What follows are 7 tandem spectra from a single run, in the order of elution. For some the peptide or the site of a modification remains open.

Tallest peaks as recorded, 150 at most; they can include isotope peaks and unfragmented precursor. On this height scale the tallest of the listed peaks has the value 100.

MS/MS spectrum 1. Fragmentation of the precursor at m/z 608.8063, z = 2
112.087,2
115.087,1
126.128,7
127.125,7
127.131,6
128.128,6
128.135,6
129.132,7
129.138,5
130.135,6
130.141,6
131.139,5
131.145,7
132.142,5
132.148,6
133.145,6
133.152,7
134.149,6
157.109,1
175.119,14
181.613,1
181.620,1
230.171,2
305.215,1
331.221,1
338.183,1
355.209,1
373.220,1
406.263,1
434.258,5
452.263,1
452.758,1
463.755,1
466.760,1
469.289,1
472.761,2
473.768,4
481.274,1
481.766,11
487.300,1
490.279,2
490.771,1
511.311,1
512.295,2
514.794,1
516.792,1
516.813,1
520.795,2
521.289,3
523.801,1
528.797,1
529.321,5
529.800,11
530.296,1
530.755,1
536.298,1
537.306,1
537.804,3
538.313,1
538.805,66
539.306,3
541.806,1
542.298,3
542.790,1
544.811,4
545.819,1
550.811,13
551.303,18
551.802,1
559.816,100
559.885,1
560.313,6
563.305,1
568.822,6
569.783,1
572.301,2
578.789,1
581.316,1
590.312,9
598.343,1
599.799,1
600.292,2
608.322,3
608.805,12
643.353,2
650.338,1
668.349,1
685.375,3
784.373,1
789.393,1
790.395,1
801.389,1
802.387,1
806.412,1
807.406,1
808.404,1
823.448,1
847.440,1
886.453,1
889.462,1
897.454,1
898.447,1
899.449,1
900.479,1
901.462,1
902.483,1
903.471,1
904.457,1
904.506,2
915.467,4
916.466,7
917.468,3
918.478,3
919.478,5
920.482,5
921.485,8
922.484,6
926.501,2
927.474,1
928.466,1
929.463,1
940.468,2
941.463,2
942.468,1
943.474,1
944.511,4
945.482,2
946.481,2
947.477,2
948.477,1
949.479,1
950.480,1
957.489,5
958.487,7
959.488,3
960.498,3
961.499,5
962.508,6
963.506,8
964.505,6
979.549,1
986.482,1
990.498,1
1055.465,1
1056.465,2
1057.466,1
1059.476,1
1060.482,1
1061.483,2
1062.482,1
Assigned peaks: {"112.087": "Imm-R-17", "126.128": "reporter", "127.125": "reporter", "127.131": "reporter", "128.128": "reporter", "128.135": "reporter", "129.132": "reporter", "129.138": "reporter", "130.135": "reporter", "130.141": "reporter", "131.139": "reporter", "131.145": "reporter", "132.142": "reporter", "132.148": "reporter", "133.145": "reporter", "133.152": "reporter", "134.149": "reporter", "157.109": "y1-18", "175.119": "y1", "305.215": "whole tag", "331.221": "y2", "355.209": "internal PTR", "406.263": "a1", "434.258": "b1", "472.761": "b6-98(2+)", "511.311": "y4-18", "512.295": "y4-17", "521.289": "b2", "529.321": "y4", "559.816": "precursor-98(2+)", "560.313": "precursor-98(2+) M+1", "590.312": "b3-98", "598.343": "y5-98", "599.799": "precursor-18(2+)", "600.292": "precursor-17(2+)", "608.805": "precursor(2+)", "685.375": "y6-98", "944.511": "b6-98"}
Possible sequences:
  (+304.21)-ESS(+79.97)PTRR	fairly confident

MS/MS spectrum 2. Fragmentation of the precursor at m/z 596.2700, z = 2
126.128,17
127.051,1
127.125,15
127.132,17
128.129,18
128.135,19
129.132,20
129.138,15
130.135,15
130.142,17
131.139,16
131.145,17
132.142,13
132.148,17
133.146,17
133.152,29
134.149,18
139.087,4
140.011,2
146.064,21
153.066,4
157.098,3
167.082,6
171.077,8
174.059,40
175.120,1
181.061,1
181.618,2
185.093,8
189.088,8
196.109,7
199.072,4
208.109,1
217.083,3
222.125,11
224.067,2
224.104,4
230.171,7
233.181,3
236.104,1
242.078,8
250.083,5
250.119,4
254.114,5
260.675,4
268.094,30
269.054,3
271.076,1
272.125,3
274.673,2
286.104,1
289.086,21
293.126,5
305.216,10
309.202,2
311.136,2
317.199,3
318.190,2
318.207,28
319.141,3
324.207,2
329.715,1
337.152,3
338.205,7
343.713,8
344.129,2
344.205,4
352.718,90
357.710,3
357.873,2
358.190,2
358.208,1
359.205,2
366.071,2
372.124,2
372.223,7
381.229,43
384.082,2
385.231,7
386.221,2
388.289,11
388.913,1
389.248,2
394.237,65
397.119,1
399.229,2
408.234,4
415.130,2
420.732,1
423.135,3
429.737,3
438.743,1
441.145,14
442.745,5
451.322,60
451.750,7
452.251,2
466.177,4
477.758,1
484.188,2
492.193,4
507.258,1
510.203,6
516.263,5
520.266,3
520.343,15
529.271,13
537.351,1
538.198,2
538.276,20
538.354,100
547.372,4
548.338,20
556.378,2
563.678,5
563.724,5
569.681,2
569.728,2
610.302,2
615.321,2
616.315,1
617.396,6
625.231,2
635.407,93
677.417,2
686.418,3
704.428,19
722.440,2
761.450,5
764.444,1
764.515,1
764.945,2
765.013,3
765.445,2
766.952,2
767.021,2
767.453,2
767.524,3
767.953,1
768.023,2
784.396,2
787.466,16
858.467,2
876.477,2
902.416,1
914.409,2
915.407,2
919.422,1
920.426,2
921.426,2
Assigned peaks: {"126.128": "reporter", "127.125": "reporter", "127.132": "reporter", "128.129": "reporter", "128.135": "reporter", "129.132": "reporter", "129.138": "reporter", "130.135": "reporter", "130.142": "reporter", "131.139": "reporter", "131.145": "reporter", "132.142": "reporter", "132.148": "reporter", "133.146": "reporter", "133.152": "reporter", "134.149": "reporter", "146.064": "a1", "157.098": "internal PS-28", "167.082": "internal PS-18", "174.059": "b1", "185.093": "internal PS", "189.088": "internal DT-28", "199.072": "internal DT-18", "217.083": "internal DT", "269.054": "internal TS(+79.97)", "271.076": "b2-18", "289.086": "b2", "305.216": "whole tag", "352.718": "y4-98(2+)", "366.071": "internal DTS(+79.97)-18", "372.124": "b3-18", "384.082": "internal DTS(+79.97)", "451.322": "y1", "520.343": "y2-18", "538.354": "y2", "617.396": "y3-18", "635.407": "y3", "704.428": "y4-98", "784.396": "y4-18"}
Possible sequences:
  (+42.01)-MDTS(+79.97)PSK(+304.21)	confident

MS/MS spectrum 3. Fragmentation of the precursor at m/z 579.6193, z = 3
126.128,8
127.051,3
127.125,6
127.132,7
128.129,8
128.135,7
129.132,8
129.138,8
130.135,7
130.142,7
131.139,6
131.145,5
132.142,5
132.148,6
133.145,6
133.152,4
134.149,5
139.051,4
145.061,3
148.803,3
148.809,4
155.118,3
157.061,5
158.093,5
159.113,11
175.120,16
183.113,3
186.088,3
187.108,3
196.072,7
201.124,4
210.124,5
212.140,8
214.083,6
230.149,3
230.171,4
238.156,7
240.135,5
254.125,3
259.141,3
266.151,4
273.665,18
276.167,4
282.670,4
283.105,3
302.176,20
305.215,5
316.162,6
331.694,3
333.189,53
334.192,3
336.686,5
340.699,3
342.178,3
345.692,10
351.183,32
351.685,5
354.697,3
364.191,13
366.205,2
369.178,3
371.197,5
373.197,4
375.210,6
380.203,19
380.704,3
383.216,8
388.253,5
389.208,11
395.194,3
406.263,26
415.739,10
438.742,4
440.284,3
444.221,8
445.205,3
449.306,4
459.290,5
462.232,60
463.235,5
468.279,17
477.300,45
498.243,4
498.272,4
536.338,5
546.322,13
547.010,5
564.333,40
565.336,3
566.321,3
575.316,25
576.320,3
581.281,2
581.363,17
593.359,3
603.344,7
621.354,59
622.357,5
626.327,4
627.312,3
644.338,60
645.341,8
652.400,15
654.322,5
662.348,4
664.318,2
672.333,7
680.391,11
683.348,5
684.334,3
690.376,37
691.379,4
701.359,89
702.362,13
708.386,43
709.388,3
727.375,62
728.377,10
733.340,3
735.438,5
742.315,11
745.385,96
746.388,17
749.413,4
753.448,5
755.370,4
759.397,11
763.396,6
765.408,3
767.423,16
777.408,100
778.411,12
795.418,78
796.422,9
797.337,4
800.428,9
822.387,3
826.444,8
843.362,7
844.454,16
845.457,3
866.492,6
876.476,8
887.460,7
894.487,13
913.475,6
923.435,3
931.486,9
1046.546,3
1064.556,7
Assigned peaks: {"126.128": "reporter", "127.051": "internal SG-18", "127.125": "reporter", "127.132": "reporter", "128.129": "reporter", "128.135": "reporter", "129.132": "reporter", "129.138": "reporter", "130.135": "reporter", "130.142": "reporter", "131.139": "reporter", "131.145": "reporter", "132.142": "reporter", "132.148": "reporter", "133.145": "reporter", "133.152": "reporter", "134.149": "reporter", "145.061": "internal SG", "158.093": "y1-17", "159.113": "internal SV-28", "175.120": "y1", "183.113": "internal VT-18", "187.108": "internal SV", "201.124": "internal VT", "259.141": "y2-17", "276.167": "y2", "305.215": "whole tag", "316.162": "y3-17", "333.189": "y3", "334.192": "y3 M+1", "373.197": "y7-98(2+)", "406.263": "b1", "444.221": "y4-18", "445.205": "y4-17", "449.306": "a2", "459.290": "b2-18", "462.232": "y4", "463.235": "y4 M+1", "477.300": "b2", "536.338": "a3", "546.322": "b3-18", "564.333": "b3", "565.336": "b3 M+1", "575.316": "y5", "576.320": "y5 M+1", "593.359": "a4", "603.344": "b4-18", "621.354": "b4", "622.357": "b4 M+1", "644.338": "y6-98", "645.341": "y6-98 M+1", "680.391": "a5", "690.376": "b5-18", "691.379": "b5-18 M+1", "708.386": "b5", "709.388": "b5 M+1", "742.315": "y6", "745.385": "y7-98", "746.388": "y7-98 M+1", "767.423": "a6", "777.408": "b6-18", "778.411": "b6-18 M+1", "795.418": "b6", "796.422": "b6 M+1", "843.362": "y7", "844.454": "y8-98", "845.457": "y8-98 M+1", "866.492": "a7", "876.476": "b7-18", "894.487": "b7", "931.486": "y9-98", "1064.556": "b9-98"}
Possible sequences:
  (+304.21)-TASGSSVTS(+79.97)LEGTR	confident

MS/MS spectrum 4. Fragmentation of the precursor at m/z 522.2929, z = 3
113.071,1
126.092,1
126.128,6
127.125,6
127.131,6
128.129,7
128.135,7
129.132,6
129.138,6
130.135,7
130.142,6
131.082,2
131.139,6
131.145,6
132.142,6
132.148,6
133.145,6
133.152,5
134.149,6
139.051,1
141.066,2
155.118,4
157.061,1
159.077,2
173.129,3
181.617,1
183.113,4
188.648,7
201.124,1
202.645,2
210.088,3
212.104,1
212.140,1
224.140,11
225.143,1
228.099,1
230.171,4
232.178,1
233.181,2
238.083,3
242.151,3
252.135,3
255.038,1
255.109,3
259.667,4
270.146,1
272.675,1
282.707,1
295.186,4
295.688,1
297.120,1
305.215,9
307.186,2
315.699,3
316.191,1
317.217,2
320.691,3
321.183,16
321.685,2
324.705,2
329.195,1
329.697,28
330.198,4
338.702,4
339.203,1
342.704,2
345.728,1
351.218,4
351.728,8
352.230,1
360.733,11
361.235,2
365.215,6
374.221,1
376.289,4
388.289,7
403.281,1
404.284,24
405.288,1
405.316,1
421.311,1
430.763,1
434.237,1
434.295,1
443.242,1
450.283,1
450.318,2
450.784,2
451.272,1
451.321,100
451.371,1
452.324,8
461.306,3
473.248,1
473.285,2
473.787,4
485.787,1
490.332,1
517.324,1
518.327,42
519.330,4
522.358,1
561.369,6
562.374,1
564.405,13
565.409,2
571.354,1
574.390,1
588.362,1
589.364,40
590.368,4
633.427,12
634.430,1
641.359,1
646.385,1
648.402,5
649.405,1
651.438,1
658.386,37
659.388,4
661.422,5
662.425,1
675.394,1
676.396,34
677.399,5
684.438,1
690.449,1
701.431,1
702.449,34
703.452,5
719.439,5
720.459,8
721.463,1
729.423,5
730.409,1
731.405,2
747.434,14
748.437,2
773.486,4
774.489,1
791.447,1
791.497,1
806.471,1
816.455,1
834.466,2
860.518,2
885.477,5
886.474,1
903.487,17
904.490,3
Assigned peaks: {"126.128": "reporter", "127.125": "reporter", "127.131": "reporter", "128.129": "reporter", "128.135": "reporter", "129.132": "reporter", "129.138": "reporter", "130.135": "reporter", "130.142": "reporter", "131.082": "internal AS-28", "131.139": "reporter", "131.145": "reporter", "132.142": "reporter", "132.148": "reporter", "133.145": "reporter", "133.152": "reporter", "134.149": "reporter", "141.066": "internal AS-18", "159.077": "internal AS", "255.038": "internal SS(+79.97)", "282.707": "y2(2+)", "305.215": "whole tag", "317.217": "y3-98(2+)", "360.733": "y4-98(2+)", "361.235": "y4-98(2+) M+1", "376.289": "a1", "404.284": "b1", "405.288": "b1 M+1", "434.295": "y1-17", "451.321": "y1", "452.324": "y1 M+1", "490.332": "a2", "518.327": "b2", "519.330": "b2 M+1", "561.369": "a3", "562.374": "a3 M+1", "564.405": "y2", "565.409": "y2 M+1", "571.354": "b3-18", "589.364": "b3", "590.368": "b3 M+1", "633.427": "y3-98", "634.430": "y3-98 M+1", "648.402": "a4", "649.405": "a4 M+1", "658.386": "b4-18", "659.388": "b4-18 M+1", "676.396": "b4", "677.399": "b4 M+1", "719.439": "a5", "720.459": "y4-98", "721.463": "y4-98 M+1", "729.423": "b5-18", "730.409": "b5-17", "731.405": "y3", "747.434": "b5", "748.437": "b5 M+1", "791.497": "y5-98", "806.471": "a6", "816.455": "b6-18", "834.466": "b6", "903.487": "b7-98", "904.490": "b7-98 M+1"}
Possible sequences:
  (+304.21)-VNASASS(+79.97)LK(+304.21)	confident

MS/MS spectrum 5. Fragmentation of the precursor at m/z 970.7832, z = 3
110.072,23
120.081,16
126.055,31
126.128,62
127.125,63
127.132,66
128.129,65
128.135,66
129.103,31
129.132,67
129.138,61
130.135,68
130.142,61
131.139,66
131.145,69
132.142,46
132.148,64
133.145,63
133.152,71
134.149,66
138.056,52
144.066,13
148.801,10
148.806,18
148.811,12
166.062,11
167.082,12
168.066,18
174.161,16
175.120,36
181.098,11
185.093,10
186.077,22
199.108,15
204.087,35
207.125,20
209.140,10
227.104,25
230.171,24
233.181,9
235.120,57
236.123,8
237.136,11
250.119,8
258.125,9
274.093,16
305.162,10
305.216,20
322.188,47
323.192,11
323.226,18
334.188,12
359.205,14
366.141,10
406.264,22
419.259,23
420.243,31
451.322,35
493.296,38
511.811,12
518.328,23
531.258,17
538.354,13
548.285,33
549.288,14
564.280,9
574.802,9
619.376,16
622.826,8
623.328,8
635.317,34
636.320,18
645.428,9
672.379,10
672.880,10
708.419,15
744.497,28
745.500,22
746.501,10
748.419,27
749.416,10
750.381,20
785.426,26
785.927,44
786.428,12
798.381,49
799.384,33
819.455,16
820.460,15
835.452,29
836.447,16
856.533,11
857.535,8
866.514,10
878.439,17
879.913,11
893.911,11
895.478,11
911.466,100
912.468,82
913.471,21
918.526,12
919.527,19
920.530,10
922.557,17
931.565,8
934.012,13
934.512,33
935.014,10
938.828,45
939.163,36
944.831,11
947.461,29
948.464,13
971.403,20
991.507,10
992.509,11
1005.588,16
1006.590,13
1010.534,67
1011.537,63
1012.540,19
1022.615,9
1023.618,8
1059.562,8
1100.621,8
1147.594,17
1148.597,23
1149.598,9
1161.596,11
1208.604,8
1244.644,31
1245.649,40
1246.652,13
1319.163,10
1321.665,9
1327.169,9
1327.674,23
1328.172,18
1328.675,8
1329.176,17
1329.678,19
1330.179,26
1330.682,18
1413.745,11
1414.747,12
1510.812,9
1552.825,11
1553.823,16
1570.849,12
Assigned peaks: {"110.072": "Imm-H", "120.081": "Imm-F", "126.128": "reporter", "127.125": "reporter", "127.132": "reporter", "128.129": "reporter", "128.135": "reporter", "129.132": "reporter", "129.138": "reporter", "130.135": "reporter", "130.142": "reporter", "131.139": "reporter", "131.145": "reporter", "132.142": "reporter", "132.148": "reporter", "133.145": "reporter", "133.152": "reporter", "134.149": "reporter", "175.120": "y1", "305.162": "y2-17", "305.216": "whole tag", "322.188": "y2", "323.192": "y2 M+1", "334.188": "internal PHV", "419.259": "b1", "518.328": "b2", "531.258": "y4-17", "548.285": "y4", "549.288": "y4 M+1", "619.376": "b3", "622.826": "y10(2+)", "623.328": "y10(2+) M+1", "635.317": "y5", "636.320": "y5 M+1", "748.419": "b4", "749.416": "b4 M+1", "798.381": "y6", "799.384": "y6 M+1", "835.452": "b5", "911.466": "y7", "912.468": "y7 M+1", "913.471": "y7 M+2", "991.507": "b7-98", "992.509": "b7-98 M+1", "1010.534": "y8", "1011.537": "y8 M+1", "1012.540": "y8 M+2", "1147.594": "y9", "1148.597": "y9 M+1", "1149.598": "y9 M+2", "1244.644": "y10", "1245.649": "y10 M+1", "1246.652": "y10 M+2"}
Possible sequences:
  (+304.21)-NVTESS(+79.97)SFSGGDNPHVLYSPEFR	tentative
  (+304.21)-NVTESSS(+79.97)FSGGDNPHVLYSPEFR	doubtful
  (+304.21)-NVTESSSFS(+79.97)GGDNPHVLYSPEFR	doubtful

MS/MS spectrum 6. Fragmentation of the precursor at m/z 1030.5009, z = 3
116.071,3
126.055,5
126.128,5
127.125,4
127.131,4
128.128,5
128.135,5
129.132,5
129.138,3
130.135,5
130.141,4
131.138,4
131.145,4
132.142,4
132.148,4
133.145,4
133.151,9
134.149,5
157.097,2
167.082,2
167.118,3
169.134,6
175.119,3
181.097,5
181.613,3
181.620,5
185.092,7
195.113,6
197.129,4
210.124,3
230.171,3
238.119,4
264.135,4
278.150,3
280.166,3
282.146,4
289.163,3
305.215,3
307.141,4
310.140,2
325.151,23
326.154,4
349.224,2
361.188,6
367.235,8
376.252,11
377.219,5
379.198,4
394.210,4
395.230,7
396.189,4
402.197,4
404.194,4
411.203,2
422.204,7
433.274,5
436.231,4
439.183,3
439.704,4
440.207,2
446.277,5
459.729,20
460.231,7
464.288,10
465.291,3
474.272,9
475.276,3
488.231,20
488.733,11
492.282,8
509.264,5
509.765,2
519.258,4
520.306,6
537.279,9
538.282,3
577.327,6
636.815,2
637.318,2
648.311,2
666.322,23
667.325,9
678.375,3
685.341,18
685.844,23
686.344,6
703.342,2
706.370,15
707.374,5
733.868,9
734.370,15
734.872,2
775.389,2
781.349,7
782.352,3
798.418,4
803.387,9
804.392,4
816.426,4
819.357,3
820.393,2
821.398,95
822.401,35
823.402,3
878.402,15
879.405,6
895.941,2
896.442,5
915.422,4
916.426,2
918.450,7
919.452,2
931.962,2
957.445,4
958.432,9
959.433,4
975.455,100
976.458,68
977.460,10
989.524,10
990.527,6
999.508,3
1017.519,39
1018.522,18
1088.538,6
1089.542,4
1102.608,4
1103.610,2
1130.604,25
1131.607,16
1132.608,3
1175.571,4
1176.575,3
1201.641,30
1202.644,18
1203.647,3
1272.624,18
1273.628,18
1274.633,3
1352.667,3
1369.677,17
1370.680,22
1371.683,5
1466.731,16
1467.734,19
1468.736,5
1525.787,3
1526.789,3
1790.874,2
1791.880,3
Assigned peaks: {"126.128": "reporter", "127.125": "reporter", "127.131": "reporter", "128.128": "reporter", "128.135": "reporter", "129.132": "reporter", "129.138": "reporter", "130.135": "reporter", "130.141": "reporter", "131.138": "reporter", "131.145": "reporter", "132.142": "reporter", "132.148": "reporter", "133.145": "reporter", "133.151": "reporter", "134.149": "reporter", "157.097": "internal PS-28", "167.082": "internal PS-18", "167.118": "internal PP-28", "169.134": "internal PV-28", "175.119": "y1", "185.092": "internal PS", "195.113": "internal PP", "197.129": "internal PV", "264.135": "internal PPS-18", "282.146": "internal PPS", "289.163": "y3", "305.215": "whole tag", "310.140": "internal PPD", "325.151": "y6-17(2+)", "376.252": "b1", "379.198": "internal PPPS", "395.230": "internal PPSI", "433.274": "b2", "436.231": "y4", "439.183": "internal PPDE", "439.704": "y8(2+)", "440.207": "y8(2+) M+1", "488.231": "y9(2+)", "488.733": "y9(2+) M+1", "492.282": "internal PPPSI", "520.306": "b3", "537.279": "y5", "538.282": "y5 M+1", "577.327": "b4", "636.815": "y12(2+)", "637.318": "y12(2+) M+1", "648.311": "y6-18", "666.322": "y6", "667.325": "y6 M+1", "678.375": "a5", "685.341": "y13(2+)", "685.844": "y13(2+) M+1", "686.344": "y13(2+) M+2", "706.370": "b5", "707.374": "b5 M+1", "733.868": "y14(2+)", "734.370": "y14(2+) M+1", "734.872": "y14(2+) M+2", "775.389": "y15-98(2+)", "781.349": "y7", "782.352": "y7 M+1", "803.387": "b6-18", "804.392": "b6-18 M+1", "821.398": "b6", "822.401": "b6 M+1", "823.402": "b6 M+2", "878.402": "y8", "879.405": "y8 M+1", "895.941": "y18-98(2+)", "918.450": "b7", "919.452": "b7 M+1", "957.445": "y9-18", "958.432": "y9-17", "959.433": "y9-17 M+1", "975.455": "y9", "976.458": "y9 M+1", "977.460": "y9 M+2", "989.524": "a8", "990.527": "a8 M+1", "999.508": "b8-18", "1017.519": "b8", "1018.522": "b8 M+1", "1088.538": "y10", "1089.542": "y10 M+1", "1102.608": "a9", "1103.610": "a9 M+1", "1130.604": "b9", "1131.607": "b9 M+1", "1132.608": "b9 M+2", "1175.571": "y11", "1176.575": "y11 M+1", "1201.641": "b10", "1202.644": "b10 M+1", "1203.647": "b10 M+2", "1272.624": "y12", "1273.628": "y12 M+1", "1274.633": "y12 M+2", "1369.677": "y13", "1370.680": "y13 M+1", "1371.683": "y13 M+2", "1466.731": "y14", "1467.734": "y14 M+1", "1468.736": "y14 M+2", "1525.787": "b14-98", "1526.789": "b14-98 M+1", "1790.874": "y18-98", "1791.880": "y18-98 M+1"}
Possible sequences:
  (+304.21)-AGSGEDPVLAPSGT(+79.97)PPPSIPPDETFGGR	fairly confident
  (+304.21)-AGSGEDPVLAPS(+79.97)GTPPPSIPPDETFGGR	doubtful

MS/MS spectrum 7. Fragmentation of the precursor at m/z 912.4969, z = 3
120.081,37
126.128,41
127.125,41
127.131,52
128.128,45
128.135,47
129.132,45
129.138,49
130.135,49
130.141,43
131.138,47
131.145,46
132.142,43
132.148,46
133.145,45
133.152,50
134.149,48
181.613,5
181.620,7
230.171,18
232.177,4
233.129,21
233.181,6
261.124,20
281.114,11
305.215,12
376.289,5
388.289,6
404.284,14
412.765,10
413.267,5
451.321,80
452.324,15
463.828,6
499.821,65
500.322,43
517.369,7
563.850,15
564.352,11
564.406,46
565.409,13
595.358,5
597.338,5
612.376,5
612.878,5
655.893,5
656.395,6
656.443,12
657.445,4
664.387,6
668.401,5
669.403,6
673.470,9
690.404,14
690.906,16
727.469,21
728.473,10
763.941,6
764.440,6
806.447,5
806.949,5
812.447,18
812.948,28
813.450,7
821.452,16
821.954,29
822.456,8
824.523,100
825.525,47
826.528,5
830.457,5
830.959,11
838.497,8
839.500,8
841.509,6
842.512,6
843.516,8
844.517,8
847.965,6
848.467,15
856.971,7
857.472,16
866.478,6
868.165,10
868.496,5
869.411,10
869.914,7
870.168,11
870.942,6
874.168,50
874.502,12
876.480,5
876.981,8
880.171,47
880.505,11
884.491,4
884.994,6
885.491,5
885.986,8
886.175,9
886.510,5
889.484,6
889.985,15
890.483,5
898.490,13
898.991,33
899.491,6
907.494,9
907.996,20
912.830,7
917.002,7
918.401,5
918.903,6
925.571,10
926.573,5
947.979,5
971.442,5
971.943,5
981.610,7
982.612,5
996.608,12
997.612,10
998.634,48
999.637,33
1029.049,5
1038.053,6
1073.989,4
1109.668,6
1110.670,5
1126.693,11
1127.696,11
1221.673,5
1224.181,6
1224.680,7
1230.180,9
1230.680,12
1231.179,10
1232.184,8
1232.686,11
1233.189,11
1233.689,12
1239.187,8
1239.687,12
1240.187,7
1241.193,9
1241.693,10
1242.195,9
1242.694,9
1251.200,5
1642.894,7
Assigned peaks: {"120.081": "Imm-F", "126.128": "reporter", "127.125": "reporter", "127.131": "reporter", "128.128": "reporter", "128.135": "reporter", "129.132": "reporter", "129.138": "reporter", "130.135": "reporter", "130.141": "reporter", "131.138": "reporter", "131.145": "reporter", "132.142": "reporter", "132.148": "reporter", "133.145": "reporter", "133.152": "reporter", "134.149": "reporter", "233.129": "internal PY-28", "261.124": "internal PY", "305.215": "whole tag", "376.289": "a1", "404.284": "b1", "412.765": "y4(2+)", "413.267": "y4(2+) M+1", "451.321": "y1", "452.324": "y1 M+1", "499.821": "b6(2+)", "500.322": "b6(2+) M+1", "517.369": "b2", "563.850": "b7(2+)", "564.352": "b7(2+) M+1", "564.406": "y2", "565.409": "y2 M+1", "612.376": "b8(2+)", "612.878": "b8(2+) M+1", "655.893": "b9(2+)", "656.395": "b9(2+) M+1", "656.443": "b3-17", "657.445": "b3-17 M+1", "673.470": "b3", "690.404": "b10-98(2+)", "690.906": "b10-98(2+) M+1", "727.469": "y3", "728.473": "y3 M+1", "763.941": "b11-98(2+)", "764.440": "b11-98(2+) M+1", "821.452": "b12-98(2+)", "821.954": "b12-98(2+) M+1", "822.456": "b12-98(2+) M+2", "824.523": "y4", "825.525": "y4 M+1", "826.528": "y4 M+2", "856.971": "b13-98(2+)", "907.494": "b14-98(2+)", "925.571": "y5", "926.573": "y5 M+1", "981.610": "b6-17", "982.612": "b6-17 M+1", "996.608": "y6", "997.612": "y6 M+1", "998.634": "b6", "999.637": "b6 M+1", "1109.668": "b7-17", "1110.670": "b7-17 M+1", "1126.693": "b7", "1127.696": "b7 M+1"}
Possible sequences:
  (+304.21)-VIRPLDQPSS(+79.97)FDATPYIK(+304.21)	fairly confident
  (+304.21)-VIRPLDQPS(+79.97)SFDATPYIK(+304.21)	doubtful

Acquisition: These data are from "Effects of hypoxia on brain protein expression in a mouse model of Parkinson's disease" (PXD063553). Species: Mus musculus. Sample details: strain: C57BL/6J; material: substantia nigra; extract: phosphopeptide enrichment (Fe-NTA); method: TMTpro multiplex, Orbitrap LC-MS/MS; mixed conditions: alpha-synuclein monomer or preformed fibril injection, normoxia (21% oxygen) or hypoxia (11% oxygen). Proteins were cut into peptides with trypsin. The data were collected using HCD fragmentation.